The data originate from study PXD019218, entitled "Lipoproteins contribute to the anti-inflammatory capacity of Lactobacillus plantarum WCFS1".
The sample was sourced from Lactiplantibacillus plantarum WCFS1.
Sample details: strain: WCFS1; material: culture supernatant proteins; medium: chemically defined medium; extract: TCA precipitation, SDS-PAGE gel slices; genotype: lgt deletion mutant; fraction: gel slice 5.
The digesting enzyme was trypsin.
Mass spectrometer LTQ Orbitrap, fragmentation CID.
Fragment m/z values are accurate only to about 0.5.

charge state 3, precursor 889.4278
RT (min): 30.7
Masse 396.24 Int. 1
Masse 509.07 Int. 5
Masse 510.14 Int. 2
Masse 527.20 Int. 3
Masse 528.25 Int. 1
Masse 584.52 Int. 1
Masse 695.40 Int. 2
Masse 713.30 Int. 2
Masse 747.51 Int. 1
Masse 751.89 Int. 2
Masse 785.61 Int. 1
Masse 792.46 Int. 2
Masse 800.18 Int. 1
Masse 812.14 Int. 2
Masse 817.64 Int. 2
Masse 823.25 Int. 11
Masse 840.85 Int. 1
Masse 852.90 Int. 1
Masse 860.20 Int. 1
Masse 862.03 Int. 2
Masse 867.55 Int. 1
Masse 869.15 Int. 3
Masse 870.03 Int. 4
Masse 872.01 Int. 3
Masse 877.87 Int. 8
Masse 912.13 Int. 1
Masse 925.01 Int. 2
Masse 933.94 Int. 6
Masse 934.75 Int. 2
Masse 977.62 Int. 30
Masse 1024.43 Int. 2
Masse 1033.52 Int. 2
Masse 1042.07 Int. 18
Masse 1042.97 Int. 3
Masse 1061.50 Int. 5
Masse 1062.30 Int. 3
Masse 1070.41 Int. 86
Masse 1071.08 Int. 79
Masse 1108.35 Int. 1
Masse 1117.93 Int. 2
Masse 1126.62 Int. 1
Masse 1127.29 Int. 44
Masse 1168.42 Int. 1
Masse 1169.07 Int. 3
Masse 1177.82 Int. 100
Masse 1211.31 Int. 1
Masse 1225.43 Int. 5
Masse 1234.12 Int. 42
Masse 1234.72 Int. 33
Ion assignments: 1177.82 is y21²⁺ | 1070.41 is y19²⁺ | 1127.29 is y20²⁺ | 1234.12 is y22²⁺ | 977.62 is y17²⁺ | 1042.07 is y18²⁺ | 823.25 is y22³⁺ or b16-H2O²⁺ | 933.94 is y16²⁺ | 1061.50 is y9 | 1062.30 is y9 M+1 | 527.20 is b5 | 751.89 is y20³⁺ | 713.30 is b7 | 1117.93 is y20-H2O²⁺ | 695.40 is b7-H2O | 528.25 is b5 M+1
Leading candidate: AQITLGESEDETETTGSEIGRTWR (highly likely, 90%)
Monoisotopic mass: 2665.2467 Da
Backbone bonds with an ion: 8 of 23
Organism: Lactiplantibacillus plantarum
Neutral mass: 2665.262 Da